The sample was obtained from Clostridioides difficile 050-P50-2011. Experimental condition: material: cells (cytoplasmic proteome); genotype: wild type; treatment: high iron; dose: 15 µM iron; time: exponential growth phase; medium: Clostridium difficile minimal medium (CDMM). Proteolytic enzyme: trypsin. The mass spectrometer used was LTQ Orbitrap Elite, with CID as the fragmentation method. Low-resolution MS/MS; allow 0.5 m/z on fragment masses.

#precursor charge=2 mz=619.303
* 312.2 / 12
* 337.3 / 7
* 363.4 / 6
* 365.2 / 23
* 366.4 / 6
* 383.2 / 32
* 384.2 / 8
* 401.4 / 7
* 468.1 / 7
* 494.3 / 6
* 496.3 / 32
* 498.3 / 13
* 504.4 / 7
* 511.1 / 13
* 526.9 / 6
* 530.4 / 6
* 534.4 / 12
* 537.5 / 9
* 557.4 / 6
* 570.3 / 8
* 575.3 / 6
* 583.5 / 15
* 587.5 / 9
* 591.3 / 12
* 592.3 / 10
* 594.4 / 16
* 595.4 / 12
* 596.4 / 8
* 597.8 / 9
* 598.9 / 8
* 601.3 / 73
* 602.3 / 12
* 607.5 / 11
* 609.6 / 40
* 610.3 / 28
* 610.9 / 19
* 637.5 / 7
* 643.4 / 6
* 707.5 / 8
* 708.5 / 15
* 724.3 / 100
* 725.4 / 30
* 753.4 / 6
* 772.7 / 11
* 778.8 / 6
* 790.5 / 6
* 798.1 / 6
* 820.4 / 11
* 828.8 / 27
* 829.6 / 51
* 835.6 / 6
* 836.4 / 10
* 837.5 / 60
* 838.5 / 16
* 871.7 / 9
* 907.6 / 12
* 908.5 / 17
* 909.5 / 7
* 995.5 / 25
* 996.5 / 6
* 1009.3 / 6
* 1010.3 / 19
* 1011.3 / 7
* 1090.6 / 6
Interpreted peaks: y3 +FAK = 365.2; y4 +E = 494.3; y6 +DD = 724.3; y7 +L = 837.5; y8 +A = 908.5; y9 +S = 995.5; y9²⁺ = 498.3; b4 = 401.4; y5-H2O = 591.3; y7-NH3 = 820.4; y10-H2O = 1090.6; b3-H2O = 312.2; b4-H2O = 383.2; b5-H2O = 496.3; precursor-H2O²⁺ = 610.3; y3 isotope = 366.4; y6 isotope = 725.4; y7 isotope = 838.5; y8 isotope = 909.5; y9 isotope = 996.5
Top candidate: ELSALDDEFAK
Certainty: 99%
Modified residues: none; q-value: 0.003; From protein: Trigger factor (tig, Q180E9); Location: 246-256; Protein's organism: Clostridioides difficile; Stretches of unproven order: E1-L2, F9-K11